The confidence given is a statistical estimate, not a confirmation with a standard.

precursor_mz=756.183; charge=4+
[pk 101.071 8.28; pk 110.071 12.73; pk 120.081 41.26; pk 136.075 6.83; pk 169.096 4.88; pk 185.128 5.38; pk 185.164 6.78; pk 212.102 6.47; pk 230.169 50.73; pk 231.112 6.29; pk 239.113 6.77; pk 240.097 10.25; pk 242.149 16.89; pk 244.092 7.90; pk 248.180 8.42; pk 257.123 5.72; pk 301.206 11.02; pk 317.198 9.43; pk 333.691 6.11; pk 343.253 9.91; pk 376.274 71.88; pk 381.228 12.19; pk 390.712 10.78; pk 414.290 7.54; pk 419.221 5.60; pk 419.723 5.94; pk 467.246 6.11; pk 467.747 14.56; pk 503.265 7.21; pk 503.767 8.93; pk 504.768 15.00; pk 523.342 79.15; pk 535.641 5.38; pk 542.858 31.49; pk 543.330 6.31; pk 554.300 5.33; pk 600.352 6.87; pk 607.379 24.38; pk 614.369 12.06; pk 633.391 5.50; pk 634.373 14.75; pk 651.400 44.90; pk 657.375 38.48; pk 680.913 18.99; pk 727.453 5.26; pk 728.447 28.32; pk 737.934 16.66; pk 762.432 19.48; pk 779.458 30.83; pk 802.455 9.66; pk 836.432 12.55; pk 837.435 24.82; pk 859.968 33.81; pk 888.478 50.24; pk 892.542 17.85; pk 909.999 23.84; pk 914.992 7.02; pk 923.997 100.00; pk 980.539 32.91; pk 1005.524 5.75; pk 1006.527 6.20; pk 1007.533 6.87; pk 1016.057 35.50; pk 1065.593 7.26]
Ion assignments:
y1 +K(+229.16) 376.274
y2 +F 523.342
y3 +Q 651.400
y4 +Q 779.458
y5 +L 892.542
b1 +(+229.16)-A 301.206
b2 +I 414.290
b3 +E 543.330
b4 +A 614.369
b5 +L 727.453
b6^2 +K(+229.16) 542.858
b7^2 +E 607.379
b8^2 +F 680.913
b9^2 +N 737.934
b10^2 +E 802.455
b11^2 +D 859.968
b12^2 +G 888.478
b13^2 +A 923.997
b14^2 +L 980.539
b15^2 +A 1016.057
b16^2 +V 1065.593
y3-H2O 633.391
y3-NH3 634.373
y4-NH3 762.432
b13-H2O^2 914.992
AL internal 185.128
LQ internal 242.149
NE internal 244.092
QQ internal 257.123
imm Q 101.071
imm F 120.081
intact tag 230.169
Putative peptide: (+229.16)-AIEALK(+229.16)EFNEDGALAVLQQFK(+229.16) (prob. 99%)
PTMs: a TMT 6/10/11-plex tag on the N-terminus, a TMT 6/10/11-plex tag on K6 and a TMT 6/10/11-plex tag on K21; Monoisotopic mass: 3020.7155 Da; Matched intensity: 71%; Backbone bonds with an ion: 20 of 20; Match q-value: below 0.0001

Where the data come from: Source species: Mus musculus. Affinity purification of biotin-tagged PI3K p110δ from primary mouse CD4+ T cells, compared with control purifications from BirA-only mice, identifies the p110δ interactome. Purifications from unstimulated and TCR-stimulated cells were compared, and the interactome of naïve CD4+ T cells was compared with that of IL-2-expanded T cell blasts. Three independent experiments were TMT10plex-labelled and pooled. Recorded for this sample: material: CD4+ T cell blasts; extract: streptavidin affinity purification; mixed: p110δ-AviTag vs control pull-down, unstimulated vs TCR-stimulated. The protease here was trypsin. The measurements used Q Exactive Plus as the mass spectrometer and HCD for fragmentation.